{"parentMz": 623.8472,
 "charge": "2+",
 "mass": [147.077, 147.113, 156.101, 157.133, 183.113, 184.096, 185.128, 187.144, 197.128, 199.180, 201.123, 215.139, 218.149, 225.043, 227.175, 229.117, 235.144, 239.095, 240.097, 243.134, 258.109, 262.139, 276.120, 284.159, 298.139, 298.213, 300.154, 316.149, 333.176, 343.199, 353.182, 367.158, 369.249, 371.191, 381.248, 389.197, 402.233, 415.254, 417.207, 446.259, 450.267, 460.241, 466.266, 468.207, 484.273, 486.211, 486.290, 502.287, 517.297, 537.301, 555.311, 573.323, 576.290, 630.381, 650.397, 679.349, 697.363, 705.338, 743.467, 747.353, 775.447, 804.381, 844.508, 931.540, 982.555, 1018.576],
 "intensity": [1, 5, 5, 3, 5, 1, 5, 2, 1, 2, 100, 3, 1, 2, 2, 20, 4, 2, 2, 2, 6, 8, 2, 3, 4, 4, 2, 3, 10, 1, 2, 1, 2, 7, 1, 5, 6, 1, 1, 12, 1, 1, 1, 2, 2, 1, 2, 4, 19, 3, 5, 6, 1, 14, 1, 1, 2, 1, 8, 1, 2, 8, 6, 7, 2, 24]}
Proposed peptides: {"DISSTLIALADK": "99%"}
Modifications: none
Chemical formula: C54H95N13O20
Explained intensity: 75%
Backbone bonds with an ion: 10 of 11
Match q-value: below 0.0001
Source protein: Metastasis-associated protein MTA1 (MTA1, Q13330)
Protein's organism: Homo sapiens
Ion assignments: a2 = 201.123; y10 = 1018.576; b2 = 229.117; y5 = 517.297; y6 = 630.381; y4 = 446.259; y3 = 333.176; y2 = 262.139; y7 = 743.467; int ALAD = 371.191; y9 = 931.540; y8 = 844.508; int SST-H2O = 258.109; y1 = 147.113; int IA = 185.128; int LIA = 298.213; b3-H2O = 298.139; b3 = 316.149; int TL = 215.139; int IA-CO = 157.133; int TL-CO = 187.144; int SST = 276.120; int IALA = 369.249; int LAD = 300.154; int LI-CO = 199.180; int LI = 227.175; int STLI = 415.254; int TL-H2O = 197.128

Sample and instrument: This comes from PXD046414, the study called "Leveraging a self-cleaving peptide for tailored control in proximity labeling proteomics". This sample is of Homo sapiens origin. Conditions of this sample: material: cells; extract: streptavidin pull-down of biotinylated proteins. The proteins underwent trypsin digestion. The instrument used was Q Exactive HF. Fragment peaks have been charge-reduced to 1+ wherever their charge could be determined.